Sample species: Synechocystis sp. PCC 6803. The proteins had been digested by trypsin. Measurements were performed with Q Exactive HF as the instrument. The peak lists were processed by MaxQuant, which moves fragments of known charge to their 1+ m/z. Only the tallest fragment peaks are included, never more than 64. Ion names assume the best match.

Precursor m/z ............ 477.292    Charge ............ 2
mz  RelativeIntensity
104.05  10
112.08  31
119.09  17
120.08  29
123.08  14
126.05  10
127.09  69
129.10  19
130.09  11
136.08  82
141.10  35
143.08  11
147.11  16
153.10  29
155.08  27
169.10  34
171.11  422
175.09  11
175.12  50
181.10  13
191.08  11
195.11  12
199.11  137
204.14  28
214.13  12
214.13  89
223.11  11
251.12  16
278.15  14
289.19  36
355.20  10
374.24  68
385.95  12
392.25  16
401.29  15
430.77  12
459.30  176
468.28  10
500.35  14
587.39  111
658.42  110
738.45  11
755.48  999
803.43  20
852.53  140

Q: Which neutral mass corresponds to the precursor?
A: 952.569 Da, where the mass equals 2 times (m/z − 1.00728).

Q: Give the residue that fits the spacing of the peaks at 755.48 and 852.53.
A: The gap amounts to 97.05; the matching residue is proline (P) at residue mass 97.05.

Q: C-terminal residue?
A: R, that is, arginine.

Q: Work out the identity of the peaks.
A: y1 +R at 175.12, y3 +LI at 401.29, y4 +V at 500.35, y5 +S at 587.39, y6 +A at 658.42, y7 +P at 755.48, y8 +P at 852.53, b2 +TP at 199.11, y7-NH3 at 738.45, b2-H2O at 181.10, b3-H2O at 278.15, a2 at 171.11, internal PA-CO at 141.10, internal PA at 169.10, internal PP at 195.11, internal PASV at 355.20, internal PASVL at 468.28

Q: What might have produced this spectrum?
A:
1) TPPASVLIR (confident)

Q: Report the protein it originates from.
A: Large ribosomal subunit protein uL11 (rplK, P36237), residues 72 to 80.

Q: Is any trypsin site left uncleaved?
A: It has none.